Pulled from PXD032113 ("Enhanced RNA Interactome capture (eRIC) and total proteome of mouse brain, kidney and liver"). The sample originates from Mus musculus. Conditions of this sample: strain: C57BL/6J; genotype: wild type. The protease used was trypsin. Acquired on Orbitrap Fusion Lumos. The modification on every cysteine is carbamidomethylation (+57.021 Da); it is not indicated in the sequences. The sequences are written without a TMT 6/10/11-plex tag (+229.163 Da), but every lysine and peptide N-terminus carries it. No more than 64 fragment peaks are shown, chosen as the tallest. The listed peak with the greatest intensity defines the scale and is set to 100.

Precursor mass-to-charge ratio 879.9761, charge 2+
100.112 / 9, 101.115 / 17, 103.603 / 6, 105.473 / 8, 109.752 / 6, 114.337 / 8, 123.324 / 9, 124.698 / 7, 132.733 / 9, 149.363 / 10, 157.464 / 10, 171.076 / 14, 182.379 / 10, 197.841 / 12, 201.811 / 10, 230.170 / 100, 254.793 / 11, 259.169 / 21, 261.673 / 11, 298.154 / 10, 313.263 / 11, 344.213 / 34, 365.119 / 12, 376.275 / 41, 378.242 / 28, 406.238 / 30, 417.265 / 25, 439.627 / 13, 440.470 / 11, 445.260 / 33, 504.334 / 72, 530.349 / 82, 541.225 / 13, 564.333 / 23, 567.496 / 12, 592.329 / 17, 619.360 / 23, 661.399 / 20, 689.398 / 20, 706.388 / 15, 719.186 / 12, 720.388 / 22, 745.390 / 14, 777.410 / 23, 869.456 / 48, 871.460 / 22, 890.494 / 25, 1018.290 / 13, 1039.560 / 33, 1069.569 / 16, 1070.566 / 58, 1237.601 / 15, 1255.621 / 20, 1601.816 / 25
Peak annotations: 376.275 = y1 +K; 504.334 = y2 +Q; 619.360 = y3 +D; 706.388 = y4 +S; 869.456 = y5 +Y; 1039.560 = y7 +GI; 344.213 = b1 +N; 445.260 = b2 +T; 592.329 = b3 +F; 720.388 = b4 +Q; 777.410 = b5 +G; 890.494 = b6 +I; 1255.621 = b9 +YSD; 1237.601 = b9-H2O; 417.265 = a2; 564.333 = a3; 871.460 = precursor-NH3++; 230.170 = cleaved tag
Rank 1: NTFQGIYSDQK (high, 99%)
Formula: C73[13C]8H125N17[15N]2O24
Calculated monoisotopic mass: 1757.9354 Da
Precursor mass error: +1.3 ppm
Intensity explained: 50%
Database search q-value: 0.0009
Source protein: Ubiquitin carboxyl-terminal hydrolase 24 (Usp24, B1AY13)
Measured neutral mass: 1757.938 Da
Order not shown by the fragments: none